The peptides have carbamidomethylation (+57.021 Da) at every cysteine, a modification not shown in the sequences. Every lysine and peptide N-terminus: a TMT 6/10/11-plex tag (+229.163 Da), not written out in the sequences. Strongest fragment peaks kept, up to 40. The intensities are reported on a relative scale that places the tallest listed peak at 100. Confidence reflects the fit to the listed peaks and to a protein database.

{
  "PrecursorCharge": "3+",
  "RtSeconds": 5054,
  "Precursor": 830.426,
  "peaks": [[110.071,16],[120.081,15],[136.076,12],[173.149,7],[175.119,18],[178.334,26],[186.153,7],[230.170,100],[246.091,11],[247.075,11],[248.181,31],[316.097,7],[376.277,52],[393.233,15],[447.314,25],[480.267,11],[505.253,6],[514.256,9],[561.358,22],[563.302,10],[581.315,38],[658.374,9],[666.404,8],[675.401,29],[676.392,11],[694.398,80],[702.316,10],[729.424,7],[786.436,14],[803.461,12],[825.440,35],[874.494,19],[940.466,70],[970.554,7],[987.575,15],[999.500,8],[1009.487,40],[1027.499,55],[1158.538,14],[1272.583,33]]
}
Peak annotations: [(376.28, "y1"), (447.31, "y2"), (561.36, "y3"), (675.40, "y4"), (803.46, "y5"), (874.49, "y6"), (987.58, "y7"), (393.23, "b1"), (480.27, "b2"), (581.32, "b3"), (694.40, "b4"), (825.44, "b5"), (940.47, "b6"), (1027.50, "b7"), (1158.54, "b8"), (1272.58, "b9"), (658.37, "y4-NH3"), (786.44, "y5-NH3"), (970.55, "y7-NH3"), (563.30, "b3-H2O"), (676.39, "b4-H2O"), (1009.49, "b7-H2O"), (666.40, "a4"), (999.50, "a7"), (246.09, "internal MN"), (247.08, "internal MD"), (136.08, "immonium Y"), (230.17, "tag ion")]
Assignment: YSTLMDSMNMVLAQNNAK (high)
Mods: only the fixed ones
Explained intensity: 83%
Bond coverage: 16 of 17
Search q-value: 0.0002
Source protein: Nebulin (NEB, P20929)
Position in protein: 1969-1986
Taxon: Homo sapiens

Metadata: The biological source of the sample is Homo sapiens. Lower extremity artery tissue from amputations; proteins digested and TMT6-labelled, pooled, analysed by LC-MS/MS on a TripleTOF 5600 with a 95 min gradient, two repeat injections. Proteins were digested with trypsin. Instrument: TripleTOF 5600; fragmentation: HCD.